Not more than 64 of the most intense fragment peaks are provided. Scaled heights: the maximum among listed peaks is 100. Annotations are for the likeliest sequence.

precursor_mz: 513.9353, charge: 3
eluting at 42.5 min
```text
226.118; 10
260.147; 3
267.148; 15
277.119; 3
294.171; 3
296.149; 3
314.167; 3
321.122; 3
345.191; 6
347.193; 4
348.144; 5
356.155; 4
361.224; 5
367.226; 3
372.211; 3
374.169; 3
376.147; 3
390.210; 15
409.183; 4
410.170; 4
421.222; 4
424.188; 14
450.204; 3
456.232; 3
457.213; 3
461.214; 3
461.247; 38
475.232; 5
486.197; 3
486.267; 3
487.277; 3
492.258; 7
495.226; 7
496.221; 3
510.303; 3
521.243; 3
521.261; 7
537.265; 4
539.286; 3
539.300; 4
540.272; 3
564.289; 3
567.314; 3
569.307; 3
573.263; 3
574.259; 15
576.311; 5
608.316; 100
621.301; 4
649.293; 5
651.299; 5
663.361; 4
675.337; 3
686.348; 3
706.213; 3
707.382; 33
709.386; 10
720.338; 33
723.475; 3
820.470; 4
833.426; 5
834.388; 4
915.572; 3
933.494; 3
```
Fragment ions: 390.21 (y3 +NTR), 461.25 (y4 +A), 608.32 (y5 +F), 707.38 (y6 +V), 820.47 (y7 +L), 424.19 (b3 +FFE), 495.23 (b4 +A), 649.29 (b6 +PG), 720.34 (b7 +A), 833.43 (b8 +L), 296.15 (y5-NH3^2), 345.19 (y6-H2O^2), 267.15 (a2), 621.30 (a6), 226.12 (int(APG)), 277.12 (int(FE))
Ranking:
* FFEAPGALVFANTR: 99%
PTMs: none; Elemental formula: C73H106N18O19; Calculated monoisotopic mass: 1538.7882 Da; Mass error: -2.7 ppm; Explained intensity: 61%; Backbone bonds with an ion: 8 of 13; Protein match: DEAD-box RNA helicase-like protein (CCNA_01546, A0A0H3C896); Protein positions: 240-253; Residues the ladder does not order: F1-E3, P5-G6, N12-R14

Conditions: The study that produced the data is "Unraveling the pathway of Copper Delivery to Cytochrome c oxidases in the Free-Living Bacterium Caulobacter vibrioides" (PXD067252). The sample under study is from Caulobacter vibrioides NA1000. Conditions of this sample: strain: NA1000; material: whole cells. Digest: trypsin. Instrument | timsTOF Pro.